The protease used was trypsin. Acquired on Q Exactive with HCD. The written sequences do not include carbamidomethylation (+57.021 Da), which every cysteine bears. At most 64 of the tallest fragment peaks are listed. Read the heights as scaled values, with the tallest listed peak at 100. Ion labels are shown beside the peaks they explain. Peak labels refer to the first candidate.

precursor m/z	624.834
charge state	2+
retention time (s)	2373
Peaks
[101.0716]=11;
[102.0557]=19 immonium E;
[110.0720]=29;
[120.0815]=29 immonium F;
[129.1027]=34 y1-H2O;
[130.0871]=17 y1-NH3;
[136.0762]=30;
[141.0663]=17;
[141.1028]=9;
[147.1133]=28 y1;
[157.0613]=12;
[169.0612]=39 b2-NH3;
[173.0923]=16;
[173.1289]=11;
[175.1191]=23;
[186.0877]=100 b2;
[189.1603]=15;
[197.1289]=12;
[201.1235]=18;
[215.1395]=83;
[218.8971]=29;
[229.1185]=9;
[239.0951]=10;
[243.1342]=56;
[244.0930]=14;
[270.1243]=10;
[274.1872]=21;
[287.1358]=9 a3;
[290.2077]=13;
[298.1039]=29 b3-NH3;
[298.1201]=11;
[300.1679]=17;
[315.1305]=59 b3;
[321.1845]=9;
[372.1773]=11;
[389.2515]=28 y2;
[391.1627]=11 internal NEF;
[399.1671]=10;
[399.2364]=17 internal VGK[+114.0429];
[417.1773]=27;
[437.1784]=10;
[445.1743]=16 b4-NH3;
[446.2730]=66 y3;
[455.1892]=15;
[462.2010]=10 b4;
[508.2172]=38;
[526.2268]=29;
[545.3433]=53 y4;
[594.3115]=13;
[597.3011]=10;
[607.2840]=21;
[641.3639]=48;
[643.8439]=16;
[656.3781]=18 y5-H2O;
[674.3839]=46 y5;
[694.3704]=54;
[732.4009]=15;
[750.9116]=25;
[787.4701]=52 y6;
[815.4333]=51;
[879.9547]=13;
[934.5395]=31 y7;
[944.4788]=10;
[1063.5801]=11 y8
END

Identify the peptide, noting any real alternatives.
1. ANEFLEVGK[+114.0429]K, probability 0.99